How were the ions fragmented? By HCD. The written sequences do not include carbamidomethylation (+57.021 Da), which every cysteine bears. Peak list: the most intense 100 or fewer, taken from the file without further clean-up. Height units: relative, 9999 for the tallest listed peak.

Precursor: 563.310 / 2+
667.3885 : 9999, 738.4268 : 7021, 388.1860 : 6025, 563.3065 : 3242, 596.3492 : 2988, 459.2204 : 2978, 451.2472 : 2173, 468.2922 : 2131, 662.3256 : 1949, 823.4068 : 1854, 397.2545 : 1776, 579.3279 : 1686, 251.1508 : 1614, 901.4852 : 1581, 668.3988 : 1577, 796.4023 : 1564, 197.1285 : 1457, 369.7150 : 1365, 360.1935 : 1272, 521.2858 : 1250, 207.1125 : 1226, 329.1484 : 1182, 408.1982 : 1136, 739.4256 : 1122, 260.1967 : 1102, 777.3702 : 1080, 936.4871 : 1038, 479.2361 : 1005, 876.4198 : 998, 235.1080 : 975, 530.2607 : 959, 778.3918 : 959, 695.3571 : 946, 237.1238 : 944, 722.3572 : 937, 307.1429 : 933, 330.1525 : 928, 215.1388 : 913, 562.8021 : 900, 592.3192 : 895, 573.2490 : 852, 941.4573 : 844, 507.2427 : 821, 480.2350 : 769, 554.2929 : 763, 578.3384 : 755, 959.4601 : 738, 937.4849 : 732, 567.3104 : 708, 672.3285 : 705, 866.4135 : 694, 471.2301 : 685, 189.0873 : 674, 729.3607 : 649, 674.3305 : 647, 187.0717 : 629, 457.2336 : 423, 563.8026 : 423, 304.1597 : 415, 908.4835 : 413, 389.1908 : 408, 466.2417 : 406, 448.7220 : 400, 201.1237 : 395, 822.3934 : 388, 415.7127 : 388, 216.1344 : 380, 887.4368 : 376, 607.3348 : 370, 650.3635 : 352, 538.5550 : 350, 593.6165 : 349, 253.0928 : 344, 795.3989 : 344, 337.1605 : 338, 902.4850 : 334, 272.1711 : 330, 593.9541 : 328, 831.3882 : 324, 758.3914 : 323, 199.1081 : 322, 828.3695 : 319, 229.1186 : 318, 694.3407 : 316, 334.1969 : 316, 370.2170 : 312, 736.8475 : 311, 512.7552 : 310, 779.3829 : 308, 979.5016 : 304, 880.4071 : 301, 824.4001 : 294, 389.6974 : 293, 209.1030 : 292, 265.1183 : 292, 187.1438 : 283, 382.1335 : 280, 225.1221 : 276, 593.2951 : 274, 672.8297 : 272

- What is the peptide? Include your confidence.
  (pyro)-QLYAAQAHLK, probability 99%

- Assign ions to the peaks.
  a2 = 197.1285; b2-H2O = 207.1125; int(AH) = 209.1030; b2 = 225.1221; int(YA) = 235.1080; int(HL) = 251.1508; y2 = 260.1967; y6++ = 334.1969; int(QAH) = 337.1605; a3 = 360.1935; y7++ = 369.7150; y7++ 13C = 370.2170; b3 = 388.1860; b3 13C = 389.1908; y3 = 397.2545; int(AQAH) = 408.1982; y8++ = 451.2472; b4 = 459.2204; y4 = 468.2922; b5 = 530.2607; parent-H2O++ = 554.2929; parent++ = 563.3065; y5-NH3 = 579.3279; y5 = 596.3492; y6-NH3 = 650.3635; y6 = 667.3885; b7 = 729.3607; y7 = 738.4268; y7 13C = 739.4256; b8 = 866.4135; y8 = 901.4852; y8 13C = 902.4850; b9 = 979.5016

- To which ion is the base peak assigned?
  m/z 667.3885 is assigned as y6, that is, the last 6 residues (AQAHLK), charge 1+.

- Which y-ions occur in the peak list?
  y2, y3, y4, y5, y6, y7 and y8.